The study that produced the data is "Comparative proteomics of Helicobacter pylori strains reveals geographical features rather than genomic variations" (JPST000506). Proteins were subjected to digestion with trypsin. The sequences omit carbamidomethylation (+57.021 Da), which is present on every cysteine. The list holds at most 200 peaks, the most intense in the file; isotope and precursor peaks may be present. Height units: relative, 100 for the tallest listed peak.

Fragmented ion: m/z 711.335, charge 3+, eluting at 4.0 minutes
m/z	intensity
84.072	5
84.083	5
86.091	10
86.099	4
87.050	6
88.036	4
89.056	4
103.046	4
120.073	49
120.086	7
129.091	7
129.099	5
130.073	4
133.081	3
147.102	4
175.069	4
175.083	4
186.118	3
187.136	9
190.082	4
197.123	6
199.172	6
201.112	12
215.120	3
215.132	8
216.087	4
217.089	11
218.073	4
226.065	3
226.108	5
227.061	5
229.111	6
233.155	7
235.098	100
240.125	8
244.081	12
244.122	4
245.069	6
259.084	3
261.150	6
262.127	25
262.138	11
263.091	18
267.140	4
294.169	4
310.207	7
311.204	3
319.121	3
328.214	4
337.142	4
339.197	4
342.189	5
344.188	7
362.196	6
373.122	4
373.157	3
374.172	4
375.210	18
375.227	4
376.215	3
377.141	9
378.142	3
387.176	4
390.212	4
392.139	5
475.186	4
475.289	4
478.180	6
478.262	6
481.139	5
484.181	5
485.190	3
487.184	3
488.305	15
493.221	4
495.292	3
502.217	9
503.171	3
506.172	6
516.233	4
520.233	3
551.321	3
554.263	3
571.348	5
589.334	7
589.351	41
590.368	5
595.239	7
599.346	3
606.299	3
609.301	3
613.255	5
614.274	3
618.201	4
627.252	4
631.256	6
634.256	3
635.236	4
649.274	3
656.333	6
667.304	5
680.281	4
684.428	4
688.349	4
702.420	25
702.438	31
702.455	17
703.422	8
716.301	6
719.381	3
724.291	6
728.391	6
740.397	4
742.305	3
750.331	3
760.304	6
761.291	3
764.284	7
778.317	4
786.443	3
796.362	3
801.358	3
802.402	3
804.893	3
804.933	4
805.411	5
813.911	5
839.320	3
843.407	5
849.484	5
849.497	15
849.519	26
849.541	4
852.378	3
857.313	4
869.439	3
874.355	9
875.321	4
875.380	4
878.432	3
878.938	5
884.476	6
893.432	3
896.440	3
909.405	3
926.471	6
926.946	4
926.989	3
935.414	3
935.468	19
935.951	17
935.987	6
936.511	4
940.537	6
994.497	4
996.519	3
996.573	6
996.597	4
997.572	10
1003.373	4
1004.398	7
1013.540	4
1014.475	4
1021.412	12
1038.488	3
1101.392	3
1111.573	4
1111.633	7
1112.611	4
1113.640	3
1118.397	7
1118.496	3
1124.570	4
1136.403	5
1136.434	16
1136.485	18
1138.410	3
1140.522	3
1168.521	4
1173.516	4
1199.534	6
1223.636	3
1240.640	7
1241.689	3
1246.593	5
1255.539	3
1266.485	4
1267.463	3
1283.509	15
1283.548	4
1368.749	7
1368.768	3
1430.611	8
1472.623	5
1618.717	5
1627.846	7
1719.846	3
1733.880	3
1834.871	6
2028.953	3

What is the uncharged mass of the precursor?
Taking the proton mass 1.00728 off the m/z and then multiplying by 3 gives 2130.983 Da.

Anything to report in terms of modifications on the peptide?
No, none.

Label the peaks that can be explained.
- imm. L/I, 86.099
- y2, 262.138
- y3, 375.227
- b3, 377.141
- b3 M+1, 378.142
- int(FITL), 475.289
- y4, 488.305
- y5-H2O, 571.348
- y5, 589.351
- b5-NH3, 618.201
- b5, 635.236
- y6-H2O, 684.428
- y6, 702.438
- y12-H2O 2+, 740.397
- b6, 764.284
- y13-H2O 2+, 804.893
- y13-NH3 2+, 805.411
- y13 2+, 813.911
- y7, 849.519
- y14-H2O 2+, 869.439
- b7-H2O, 874.355
- y14 2+, 878.432
- y14 2+ M+1, 878.938
- y15-H2O 2+, 926.471
- b15-H2O 2+, 926.946
- y15 2+, 935.468
- b15 2+, 935.951
- y8, 996.573
- b8-NH3, 1004.398
- b8, 1021.412
- b9, 1136.434
- y10-NH3, 1223.636
- y10, 1240.640
- b10-NH3, 1266.485
- b10, 1283.509
- y11, 1368.749

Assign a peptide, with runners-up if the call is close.
DFNEEEKEDFFITLIDK [confident]

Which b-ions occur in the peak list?
b3, b5, b6, b8, b9, b10 and b15.